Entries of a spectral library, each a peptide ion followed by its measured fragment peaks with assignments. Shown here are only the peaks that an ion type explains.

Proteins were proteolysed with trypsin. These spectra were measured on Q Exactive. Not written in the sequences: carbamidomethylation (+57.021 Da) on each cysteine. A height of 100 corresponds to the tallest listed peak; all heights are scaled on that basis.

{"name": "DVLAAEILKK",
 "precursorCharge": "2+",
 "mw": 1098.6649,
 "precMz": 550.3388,
 "mzs": [102.055,129.102,130.086,143.081,147.112,157.133,185.128,187.107,215.102,242.186,272.123,275.207,314.171,328.186,385.208,388.291,501.375,630.414,701.453,772.492,885.575],
 "intensities": [6,34,9,6,12,11,13,100,47,11,16,16,11,9,23,10,7,6,22,32,21],
 "ion": ["imm. E","y1-H2O+","y1-NH3+","int(AA)","y1+","int(LA-CO)","int(LA)","a2+","b2+","int(LK)","int(AAE)","y2+","int(AEI)","b3+","int(LAAE)","y3+","y4+","y5+","y6+","y7+","y8+"]}
Confidence in the match: 99%